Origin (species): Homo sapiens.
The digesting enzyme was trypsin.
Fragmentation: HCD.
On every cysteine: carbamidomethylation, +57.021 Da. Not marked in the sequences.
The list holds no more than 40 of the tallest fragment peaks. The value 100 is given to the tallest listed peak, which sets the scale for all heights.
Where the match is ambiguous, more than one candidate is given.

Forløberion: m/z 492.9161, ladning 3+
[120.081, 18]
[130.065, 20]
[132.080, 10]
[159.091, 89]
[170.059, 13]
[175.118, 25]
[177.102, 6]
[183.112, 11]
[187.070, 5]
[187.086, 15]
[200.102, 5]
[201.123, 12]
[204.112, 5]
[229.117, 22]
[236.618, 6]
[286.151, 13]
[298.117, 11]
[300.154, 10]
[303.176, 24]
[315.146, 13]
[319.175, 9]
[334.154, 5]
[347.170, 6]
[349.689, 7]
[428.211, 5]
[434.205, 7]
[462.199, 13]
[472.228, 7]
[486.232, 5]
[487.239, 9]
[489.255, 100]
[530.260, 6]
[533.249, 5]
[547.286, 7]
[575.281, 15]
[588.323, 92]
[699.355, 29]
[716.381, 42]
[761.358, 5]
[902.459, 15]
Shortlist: {"LDAAGFWQVWQR": "99%"}
Modifications: none
Molecular formula: C70H97N19O17
Theoretical neutral mass: 1475.7310 Da
Explained intensity: 80%
Cleavages seen: 9 of 11
From protein: Secretagogin (SCGN, O76038)
Position in protein: 12-23
Organism: Homo sapiens
Observed mass: 1475.726 Da
Residues whose order the peaks leave open: L1-D2, A4-G5
Fragment matches: y(1)+ at 175.118 | y(2)+ at 303.176 | y(3)+ at 489.255 | y(4)+ at 588.323 | y(5)+ at 716.381 | y(6)+ at 902.459 | b(2)+ at 229.117 | b(3)+ at 300.154 | b(5)+ at 428.211 | b(6)+ at 575.281 | b(7)+ at 761.358 | y(2)-NH3+ at 286.151 | y(3)-NH3+ at 472.228 | y(3)-NH3++ at 236.618 | y(5)-NH3+ at 699.355 | a(2)+ at 201.123 | a(6)+ at 547.286 | prec-NH3+++ at 487.239 | int(DA) at 187.070 | int(AAG) at 200.102 | int(WQ) at 315.146 | int(FW) at 334.154 | int(AAGF) at 347.170 | imm F at 120.081 | imm W at 159.091